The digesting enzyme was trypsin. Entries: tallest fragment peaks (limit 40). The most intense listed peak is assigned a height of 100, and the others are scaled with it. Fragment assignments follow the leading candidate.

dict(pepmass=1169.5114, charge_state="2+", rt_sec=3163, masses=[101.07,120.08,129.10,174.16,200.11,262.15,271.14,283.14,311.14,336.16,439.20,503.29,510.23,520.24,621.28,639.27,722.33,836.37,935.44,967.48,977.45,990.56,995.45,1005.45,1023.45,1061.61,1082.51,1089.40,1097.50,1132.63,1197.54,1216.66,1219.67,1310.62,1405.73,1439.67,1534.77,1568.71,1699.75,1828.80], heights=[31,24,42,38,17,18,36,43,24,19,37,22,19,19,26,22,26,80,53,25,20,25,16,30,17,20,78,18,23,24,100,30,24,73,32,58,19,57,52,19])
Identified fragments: 101.07 = immonium Q, 120.08 = immonium F, 262.15 = y2, 283.14 = a2, 311.14 = b2, 439.20 = b3, 510.23 = b4, 520.24 = y4, 621.28 = y5, 639.27 = b5, 722.33 = y6, 836.37 = y7, 935.44 = y8, 1005.45 = y17-H2O^2, 1082.51 = y9, 1197.54 = y10, 1310.62 = y11, 1439.67 = y12, 1568.71 = y13, 1699.75 = y14, 1828.80 = y15
Peptide call: FYQAEMEELDFVNTTEESR (secure)
PTMs: none
Matched intensity: 65%
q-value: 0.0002